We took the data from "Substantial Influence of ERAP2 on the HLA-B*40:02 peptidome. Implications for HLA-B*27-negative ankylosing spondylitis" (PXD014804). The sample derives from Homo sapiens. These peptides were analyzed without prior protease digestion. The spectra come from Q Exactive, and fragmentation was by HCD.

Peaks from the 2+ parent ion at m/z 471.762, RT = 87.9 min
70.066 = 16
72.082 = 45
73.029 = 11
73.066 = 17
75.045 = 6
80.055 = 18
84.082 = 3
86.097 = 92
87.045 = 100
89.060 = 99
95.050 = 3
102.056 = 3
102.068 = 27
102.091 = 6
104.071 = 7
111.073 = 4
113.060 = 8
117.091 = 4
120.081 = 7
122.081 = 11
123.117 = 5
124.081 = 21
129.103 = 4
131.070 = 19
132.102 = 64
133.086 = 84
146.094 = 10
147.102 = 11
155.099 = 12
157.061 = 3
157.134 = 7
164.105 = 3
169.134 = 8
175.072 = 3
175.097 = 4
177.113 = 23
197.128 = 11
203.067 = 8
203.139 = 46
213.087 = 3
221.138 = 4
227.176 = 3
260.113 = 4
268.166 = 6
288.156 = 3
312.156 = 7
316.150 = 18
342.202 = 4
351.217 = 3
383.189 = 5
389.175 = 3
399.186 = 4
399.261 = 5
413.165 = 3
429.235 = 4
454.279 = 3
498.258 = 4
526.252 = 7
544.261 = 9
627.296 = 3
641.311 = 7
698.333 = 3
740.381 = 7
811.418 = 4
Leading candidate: SDIIDPVAL, probability 0.99
Modifications: none; Elemental formula: C42H71N9O15; Monoisotopic mass: 941.5070 Da; Protein: Telomere-associated protein RIF1 (RIF1, Q5UIP0); Position in protein: 2401-2409; Residues whose order the peaks leave open: S1-D2
Explained peaks:
m/z 132.10: y(1)
m/z 203.14: y(2)
m/z 399.26: y(4)
m/z 203.07: b(2)
m/z 316.15: b(3)
m/z 429.24: b(4)
m/z 544.26: b(5)
m/z 641.31: b(6)
m/z 740.38: b(7)
m/z 811.42: b(8)
m/z 526.25: b(5)-H2O
m/z 175.07: a(2)
m/z 288.16: a(3)
m/z 268.17: internal-PVA
m/z 312.16: internal-DPV
m/z 342.20: internal-DII
m/z 70.07: P immonium
m/z 72.08: V immonium
m/z 86.10: L/I immonium